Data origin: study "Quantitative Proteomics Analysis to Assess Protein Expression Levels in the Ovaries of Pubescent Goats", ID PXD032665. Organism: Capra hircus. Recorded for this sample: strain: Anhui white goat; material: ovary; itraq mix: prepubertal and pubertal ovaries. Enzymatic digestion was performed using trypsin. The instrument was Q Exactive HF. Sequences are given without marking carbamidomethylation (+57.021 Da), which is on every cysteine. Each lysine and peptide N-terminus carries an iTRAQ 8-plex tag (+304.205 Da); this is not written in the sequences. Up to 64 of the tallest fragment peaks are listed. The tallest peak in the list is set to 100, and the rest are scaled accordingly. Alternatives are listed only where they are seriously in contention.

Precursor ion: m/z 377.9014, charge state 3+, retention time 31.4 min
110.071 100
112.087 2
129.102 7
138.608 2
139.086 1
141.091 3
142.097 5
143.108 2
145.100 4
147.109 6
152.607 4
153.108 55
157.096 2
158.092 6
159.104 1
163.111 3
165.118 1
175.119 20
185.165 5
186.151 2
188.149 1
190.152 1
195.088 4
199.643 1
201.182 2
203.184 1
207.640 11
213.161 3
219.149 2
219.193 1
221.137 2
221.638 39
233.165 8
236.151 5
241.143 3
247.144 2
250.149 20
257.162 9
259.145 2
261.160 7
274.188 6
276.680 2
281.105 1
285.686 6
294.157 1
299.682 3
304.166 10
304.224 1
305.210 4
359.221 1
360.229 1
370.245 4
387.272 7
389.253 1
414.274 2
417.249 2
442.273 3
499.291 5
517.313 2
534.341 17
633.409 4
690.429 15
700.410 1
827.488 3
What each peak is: {"175.119": "y1 +R", "274.188": "y2 +V", "387.272": "y3 +L", "534.341": "y4 +F", "633.409": "y5 +V", "690.429": "y6 +G", "442.273": "b1 +H", "221.638": "b1²⁺", "499.291": "b2 +G", "250.149": "b2²⁺", "299.682": "b3²⁺ +V", "158.092": "y1-NH3", "257.162": "y2-NH3", "370.245": "y3-NH3", "517.313": "y4-NH3", "241.143": "b2-H2O²⁺", "414.274": "a1", "129.102": "int(GV-CO)", "157.096": "int(GV)", "185.165": "int(LV-CO)", "213.161": "int(LV)", "219.149": "int(VF-CO)", "233.165": "int(FL-CO)", "247.144": "int(VF)", "261.160": "int(FL)", "304.166": "int(GVF)", "360.229": "int(VFL)", "417.249": "int(GVFL)", "110.071": "imm(H)", "112.087": "imm(R-NH3)"}
Proposed sequence: HGVFLVR
Match probability: 99%
PTMs: only the fixed ones
Calculated monoisotopic mass: 1130.6867 Da
Mass error: -3.8 ppm
Cleavages seen: 6 of 6
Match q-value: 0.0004